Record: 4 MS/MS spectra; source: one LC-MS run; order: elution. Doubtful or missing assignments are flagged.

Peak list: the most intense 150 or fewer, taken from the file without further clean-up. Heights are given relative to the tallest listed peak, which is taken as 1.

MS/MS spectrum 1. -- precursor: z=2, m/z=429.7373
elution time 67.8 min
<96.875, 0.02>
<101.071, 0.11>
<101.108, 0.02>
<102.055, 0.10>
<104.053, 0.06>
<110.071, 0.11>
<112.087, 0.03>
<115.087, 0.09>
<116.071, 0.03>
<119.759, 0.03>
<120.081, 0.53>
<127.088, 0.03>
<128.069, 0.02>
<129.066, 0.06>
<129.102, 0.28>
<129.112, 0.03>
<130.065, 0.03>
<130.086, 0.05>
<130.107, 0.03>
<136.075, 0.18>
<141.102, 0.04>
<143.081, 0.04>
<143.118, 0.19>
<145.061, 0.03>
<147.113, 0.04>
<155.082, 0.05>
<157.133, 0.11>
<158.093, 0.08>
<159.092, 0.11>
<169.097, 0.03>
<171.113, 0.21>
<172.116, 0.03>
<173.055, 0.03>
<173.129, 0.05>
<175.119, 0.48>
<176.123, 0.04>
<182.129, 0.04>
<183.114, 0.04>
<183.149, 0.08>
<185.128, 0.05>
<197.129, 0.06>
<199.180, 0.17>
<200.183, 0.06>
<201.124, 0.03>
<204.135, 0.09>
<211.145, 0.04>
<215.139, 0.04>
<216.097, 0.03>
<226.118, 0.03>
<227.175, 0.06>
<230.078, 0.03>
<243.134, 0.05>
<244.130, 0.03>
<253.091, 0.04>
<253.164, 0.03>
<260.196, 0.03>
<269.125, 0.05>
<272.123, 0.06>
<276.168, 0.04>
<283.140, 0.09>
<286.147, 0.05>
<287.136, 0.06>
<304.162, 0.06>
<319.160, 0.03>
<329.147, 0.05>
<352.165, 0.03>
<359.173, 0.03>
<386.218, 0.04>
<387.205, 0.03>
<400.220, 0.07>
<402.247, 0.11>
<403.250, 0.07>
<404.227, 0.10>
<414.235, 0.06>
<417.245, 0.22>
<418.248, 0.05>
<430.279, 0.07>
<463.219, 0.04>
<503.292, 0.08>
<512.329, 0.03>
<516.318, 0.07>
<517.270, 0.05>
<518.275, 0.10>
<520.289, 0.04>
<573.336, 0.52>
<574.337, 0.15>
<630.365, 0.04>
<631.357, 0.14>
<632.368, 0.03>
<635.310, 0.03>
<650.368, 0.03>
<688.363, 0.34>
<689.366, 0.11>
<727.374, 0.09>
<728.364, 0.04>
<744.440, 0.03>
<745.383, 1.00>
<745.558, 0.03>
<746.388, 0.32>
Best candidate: LGDGVIER (0.99)
Theoretical neutral mass: 857.4607 Da | Share of listed intensity explained: 51% | Precursor neutral mass: 857.460 Da | Specificity: one end was not made by the enzyme | Residues the ladder does not order: none
Peak annotations: 102.055: imm(E) | 112.087: imm(R-NH3) | 129.112: imm(R) | 143.118: a2 | 145.061: internal GD-CO | 158.093: y1-NH3 | 171.113: b2 | 172.116: b2 isotope | 173.055: internal GD | 175.119: y1 | 176.123: y1 isotope | 215.139: internal IE-CO | 230.078: internal GDG | 243.134: internal IE | 272.123: internal DGV | 286.147: y2-H2O | 287.136: y2-NH3 | 304.162: y2 | 329.147: internal GDGV | 400.220: y3-NH3 | 417.245: y3 | 418.248: y3 isotope | 516.318: y4 | 573.336: y5 | 574.337: y5 isotope | 688.363: y6 | 689.366: y6 isotope | 727.374: y7-H2O | 728.364: y7-NH3 | 745.383: y7 | 746.388: y7 isotope

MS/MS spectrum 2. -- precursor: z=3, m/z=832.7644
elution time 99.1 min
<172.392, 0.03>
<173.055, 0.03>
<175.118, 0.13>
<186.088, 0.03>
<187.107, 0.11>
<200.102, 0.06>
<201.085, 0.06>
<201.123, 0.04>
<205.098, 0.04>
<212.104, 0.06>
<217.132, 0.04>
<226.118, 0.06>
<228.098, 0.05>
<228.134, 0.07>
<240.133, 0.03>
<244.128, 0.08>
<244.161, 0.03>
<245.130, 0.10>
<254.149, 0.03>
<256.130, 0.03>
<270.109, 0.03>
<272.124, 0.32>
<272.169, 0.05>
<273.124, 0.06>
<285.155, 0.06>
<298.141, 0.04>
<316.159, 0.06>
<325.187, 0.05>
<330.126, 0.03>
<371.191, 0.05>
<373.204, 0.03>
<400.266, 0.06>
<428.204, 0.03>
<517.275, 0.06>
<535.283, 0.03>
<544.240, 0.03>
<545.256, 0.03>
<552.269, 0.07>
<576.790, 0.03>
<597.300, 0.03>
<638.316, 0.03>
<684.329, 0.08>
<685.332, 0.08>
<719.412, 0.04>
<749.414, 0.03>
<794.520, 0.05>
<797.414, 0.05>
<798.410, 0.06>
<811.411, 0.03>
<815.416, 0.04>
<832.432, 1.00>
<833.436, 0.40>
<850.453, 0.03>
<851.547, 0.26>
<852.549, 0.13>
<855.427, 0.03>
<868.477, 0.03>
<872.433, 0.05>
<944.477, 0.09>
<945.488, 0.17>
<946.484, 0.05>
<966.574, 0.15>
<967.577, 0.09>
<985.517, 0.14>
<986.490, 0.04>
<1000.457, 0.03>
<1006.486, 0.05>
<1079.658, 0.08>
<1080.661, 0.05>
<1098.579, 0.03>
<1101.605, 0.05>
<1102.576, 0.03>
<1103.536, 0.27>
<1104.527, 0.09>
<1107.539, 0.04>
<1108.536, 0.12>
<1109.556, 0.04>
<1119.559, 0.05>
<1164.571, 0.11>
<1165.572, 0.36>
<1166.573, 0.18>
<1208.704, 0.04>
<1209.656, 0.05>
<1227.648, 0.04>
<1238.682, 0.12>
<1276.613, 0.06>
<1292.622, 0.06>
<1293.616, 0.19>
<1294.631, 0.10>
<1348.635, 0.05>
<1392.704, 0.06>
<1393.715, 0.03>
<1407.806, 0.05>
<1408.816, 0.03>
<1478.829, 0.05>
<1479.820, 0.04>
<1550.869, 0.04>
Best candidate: SVSSAEEAWAAAQEIN[+0.9840]GPVVVKPR (0.99)
Theoretical neutral mass: 2495.2656 Da | Share of listed intensity explained: 18% | Precursor neutral mass: 2495.271 Da | Residues the ladder does not order: S1-V2, S3-A8, W9-A10, A12-Q13, P18-V21
Peak annotations: 175.118: y1 | 187.107: b2 | 256.130: b3-H2O | 272.169: y2 | 400.266: y3 | 794.520: y7 | 851.547: y8 | 852.549: y8 isotope | 868.477: y16^2 | 966.574: y9 | 967.577: y9 isotope | 1079.658: y10 | 1080.661: y10 isotope | 1208.704: y11 | 1407.806: y13 | 1408.816: y13 isotope | 1478.829: y14 | 1479.820: y14 isotope

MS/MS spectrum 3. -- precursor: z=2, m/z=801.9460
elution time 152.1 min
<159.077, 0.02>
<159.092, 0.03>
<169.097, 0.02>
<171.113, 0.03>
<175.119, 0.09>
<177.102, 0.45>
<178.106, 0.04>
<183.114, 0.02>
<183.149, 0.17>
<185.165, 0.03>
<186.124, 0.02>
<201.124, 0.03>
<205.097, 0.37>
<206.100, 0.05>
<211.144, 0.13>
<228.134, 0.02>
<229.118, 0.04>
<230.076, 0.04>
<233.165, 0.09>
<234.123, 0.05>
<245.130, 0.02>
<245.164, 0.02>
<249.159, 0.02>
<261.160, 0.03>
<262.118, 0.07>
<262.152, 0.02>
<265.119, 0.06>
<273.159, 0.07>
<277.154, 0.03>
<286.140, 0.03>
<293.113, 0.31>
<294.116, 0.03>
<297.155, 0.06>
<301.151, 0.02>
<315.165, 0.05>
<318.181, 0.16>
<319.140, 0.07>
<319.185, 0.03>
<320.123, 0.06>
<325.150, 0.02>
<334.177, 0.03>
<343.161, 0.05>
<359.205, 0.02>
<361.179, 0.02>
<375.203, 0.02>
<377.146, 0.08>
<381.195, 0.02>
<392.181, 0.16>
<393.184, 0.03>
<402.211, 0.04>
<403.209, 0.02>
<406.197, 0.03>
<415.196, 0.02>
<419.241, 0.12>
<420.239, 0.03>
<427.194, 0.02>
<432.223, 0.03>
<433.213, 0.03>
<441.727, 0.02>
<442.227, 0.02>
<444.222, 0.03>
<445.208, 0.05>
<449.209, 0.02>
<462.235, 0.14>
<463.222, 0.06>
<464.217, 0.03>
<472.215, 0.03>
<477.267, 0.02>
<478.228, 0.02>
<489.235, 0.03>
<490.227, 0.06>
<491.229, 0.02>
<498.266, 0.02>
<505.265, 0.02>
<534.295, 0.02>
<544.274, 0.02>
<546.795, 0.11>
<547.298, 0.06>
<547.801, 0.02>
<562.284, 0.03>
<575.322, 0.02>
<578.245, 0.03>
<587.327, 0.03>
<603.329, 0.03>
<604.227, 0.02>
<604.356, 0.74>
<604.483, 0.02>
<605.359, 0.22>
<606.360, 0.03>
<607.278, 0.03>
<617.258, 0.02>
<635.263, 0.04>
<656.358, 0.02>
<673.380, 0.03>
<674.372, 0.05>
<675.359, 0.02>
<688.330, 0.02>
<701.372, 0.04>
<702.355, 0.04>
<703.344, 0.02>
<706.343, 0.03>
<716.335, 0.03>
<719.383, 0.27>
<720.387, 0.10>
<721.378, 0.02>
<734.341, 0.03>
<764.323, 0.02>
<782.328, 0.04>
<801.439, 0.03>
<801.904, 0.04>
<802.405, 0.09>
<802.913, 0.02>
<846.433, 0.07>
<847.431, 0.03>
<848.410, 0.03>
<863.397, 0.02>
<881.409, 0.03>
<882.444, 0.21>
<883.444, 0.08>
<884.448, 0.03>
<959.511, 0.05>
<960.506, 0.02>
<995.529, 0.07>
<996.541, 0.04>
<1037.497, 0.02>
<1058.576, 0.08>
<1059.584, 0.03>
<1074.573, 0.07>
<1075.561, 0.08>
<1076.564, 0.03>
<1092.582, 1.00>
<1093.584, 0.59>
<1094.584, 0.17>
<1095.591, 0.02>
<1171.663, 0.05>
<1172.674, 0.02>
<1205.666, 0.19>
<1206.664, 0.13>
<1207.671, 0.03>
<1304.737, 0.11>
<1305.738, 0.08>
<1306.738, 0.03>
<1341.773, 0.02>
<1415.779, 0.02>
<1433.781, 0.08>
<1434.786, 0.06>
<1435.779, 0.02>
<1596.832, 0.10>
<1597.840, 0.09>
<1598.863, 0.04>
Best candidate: [+57.0215]-GFGLIVIGDEILSGR (0.40)
Precursor neutral mass: 1601.877 Da
Peak annotations: 175.119: y1 | 234.123: a2 | 262.118: b2 | 319.140: b3 | 432.223: b4 | 674.372: y6 | 846.433: y8 | 847.431: y8 isotope | 959.511: y9 | 960.506: y9 isotope | 1058.576: y10 | 1059.584: y10 isotope | 1171.663: y11 | 1172.674: y11 isotope | 1341.773: y13

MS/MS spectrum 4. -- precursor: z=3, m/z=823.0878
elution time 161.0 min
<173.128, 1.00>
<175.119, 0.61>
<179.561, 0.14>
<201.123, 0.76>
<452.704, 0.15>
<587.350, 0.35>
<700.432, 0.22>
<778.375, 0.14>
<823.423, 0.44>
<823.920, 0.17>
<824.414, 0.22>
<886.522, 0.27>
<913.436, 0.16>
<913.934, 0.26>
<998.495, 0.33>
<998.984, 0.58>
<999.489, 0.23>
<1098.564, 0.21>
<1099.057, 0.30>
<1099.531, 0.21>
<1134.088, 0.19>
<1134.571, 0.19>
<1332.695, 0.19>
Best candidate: SLASIGIPNPYSETEWLALIDR with a sodium ion in place of a proton (+21.982 Da); the site is not settled (0.40)
Precursor neutral mass: 2466.242 Da
Peak annotations: 173.128: a2 | 175.119: y1 | 201.123: b2 | 587.350: y5 | 700.432: y6 | 886.522: y7 | 913.436: y15^2 | 913.934: y15^2 isotope | 998.495: y17^2 | 1098.564: y19^2 | 1099.057: y19^2 isotope | 1134.088: y20^2

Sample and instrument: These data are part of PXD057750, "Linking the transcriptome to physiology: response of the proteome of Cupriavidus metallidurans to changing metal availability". Taxon: Cupriavidus metallidurans CH34. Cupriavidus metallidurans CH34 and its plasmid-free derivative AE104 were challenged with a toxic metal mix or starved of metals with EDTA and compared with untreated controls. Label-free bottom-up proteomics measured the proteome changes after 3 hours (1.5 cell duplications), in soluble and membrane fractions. Sample details: medium: Tris-buffered mineral salt medium with sodium gluconate. The sample was digested using trypsin. Mass spectrometer: Orbitrap Exploris 480. Fragmentation method: HCD.